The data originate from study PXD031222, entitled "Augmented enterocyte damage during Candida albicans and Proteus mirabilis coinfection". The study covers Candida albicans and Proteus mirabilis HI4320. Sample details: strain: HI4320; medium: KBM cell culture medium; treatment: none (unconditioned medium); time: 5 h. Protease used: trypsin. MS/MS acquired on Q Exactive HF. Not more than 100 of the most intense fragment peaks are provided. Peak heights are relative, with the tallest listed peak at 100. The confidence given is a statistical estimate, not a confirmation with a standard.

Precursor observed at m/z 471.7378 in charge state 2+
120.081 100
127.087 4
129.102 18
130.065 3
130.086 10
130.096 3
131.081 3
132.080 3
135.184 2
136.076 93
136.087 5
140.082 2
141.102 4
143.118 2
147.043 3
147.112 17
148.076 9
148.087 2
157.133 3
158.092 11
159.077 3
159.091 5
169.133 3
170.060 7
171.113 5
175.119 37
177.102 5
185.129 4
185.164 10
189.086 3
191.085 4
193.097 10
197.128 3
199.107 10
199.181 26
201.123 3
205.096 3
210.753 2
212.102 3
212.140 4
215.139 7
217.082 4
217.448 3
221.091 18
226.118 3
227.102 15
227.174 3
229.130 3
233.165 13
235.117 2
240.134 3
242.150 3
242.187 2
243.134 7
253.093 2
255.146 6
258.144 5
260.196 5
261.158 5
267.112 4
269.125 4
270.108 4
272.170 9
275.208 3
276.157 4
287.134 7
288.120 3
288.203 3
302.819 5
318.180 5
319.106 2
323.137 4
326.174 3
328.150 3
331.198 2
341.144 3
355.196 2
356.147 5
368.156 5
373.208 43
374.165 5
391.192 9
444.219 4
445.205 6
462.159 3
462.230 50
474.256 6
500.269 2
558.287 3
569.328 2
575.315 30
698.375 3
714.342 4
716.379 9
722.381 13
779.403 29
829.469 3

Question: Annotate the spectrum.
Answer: y1 +R at 175.119 | y3 +SE at 391.192 | y4 +A at 462.230 | y5 +I at 575.315 | y6 +F at 722.381 | y7 +G at 779.403 | b2 +YG at 221.091 | b3 +F at 368.156 | y1-NH3 at 158.092 | y2-NH3 at 287.134 | y3-NH3 at 374.165 | y4-H2O at 444.219 | y4-NH3 at 445.205 | y5-NH3 at 558.287 | a2 at 193.097 | internal AS-CO at 131.081 | internal IA-CO at 157.133 | internal AS at 159.077 | internal GF-CO at 177.102 | internal IA at 185.129 | internal SE-CO at 189.086 | internal GF at 205.096 | internal SE at 217.082 | internal FI-CO at 233.165 | internal FI at 261.158 | internal ASE-H2O at 270.108 | internal ASE at 288.120 | internal GFI at 318.180 | Imm-F at 120.081 | Imm-Y at 136.076

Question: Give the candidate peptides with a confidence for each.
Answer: YGFIASER (prob. 99%)
Apparently also in the isolation window: IIEITPEK/2 at m/z 471.78, with y1 at 147.112 | b2 at 227.174 | y2 at 276.157 | y3 at 373.208 | y4 at 474.256 | y6 at 716.379 | y7 at 829.469